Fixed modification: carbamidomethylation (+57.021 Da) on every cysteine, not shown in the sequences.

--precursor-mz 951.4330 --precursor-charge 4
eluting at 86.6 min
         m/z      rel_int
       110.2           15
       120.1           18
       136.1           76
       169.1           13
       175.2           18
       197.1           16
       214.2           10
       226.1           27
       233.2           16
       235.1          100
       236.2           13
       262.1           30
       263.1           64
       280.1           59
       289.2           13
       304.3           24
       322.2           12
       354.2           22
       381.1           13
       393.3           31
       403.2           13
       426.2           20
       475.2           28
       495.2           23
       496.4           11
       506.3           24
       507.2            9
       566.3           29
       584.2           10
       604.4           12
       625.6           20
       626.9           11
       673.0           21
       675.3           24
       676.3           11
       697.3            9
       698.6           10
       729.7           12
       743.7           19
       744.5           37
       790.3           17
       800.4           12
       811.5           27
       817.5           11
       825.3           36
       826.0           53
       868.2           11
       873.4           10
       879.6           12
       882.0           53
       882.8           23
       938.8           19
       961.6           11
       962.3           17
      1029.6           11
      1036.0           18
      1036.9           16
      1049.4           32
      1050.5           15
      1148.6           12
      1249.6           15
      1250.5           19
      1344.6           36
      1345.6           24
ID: DFYSALPQQWSEQHDNVHYIPVVSGDDAEWGGR [99%]
Modifications: none
Calculated mass: 3801.7084 Da
Bond coverage: 14 of 32
Order taken from the database: D1-F2, S4-A5, P7-V17, H18-I20, P21-V22, G25-D26, A28-E29
Peaks accounted for:
110.2,imm H
120.1,imm F
136.1,imm Y
175.2,y1+
235.1,a2+
263.1,b2+
289.2,y3+
426.2,b3+
475.2,y4+
495.2,b4-H2O+
584.2,b5+
673.0,y13++
675.3,y6+
676.3,y6+ 13C
697.3,b6+
790.3,y7+
879.6,y16++
962.3,y9+
1049.4,y10+
1148.6,y11+
1344.6,y13+
1345.6,y13+ 13C

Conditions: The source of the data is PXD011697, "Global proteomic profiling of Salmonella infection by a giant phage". Recorded for this sample: organism: Salmonella enterica serovar Typhimurium; material: cells; medium: M9CA medium with glucose. Enzyme: trypsin. Instrument: Orbitrap Fusion Lumos. Fragment masses are of low resolution, good to about 0.5 m/z.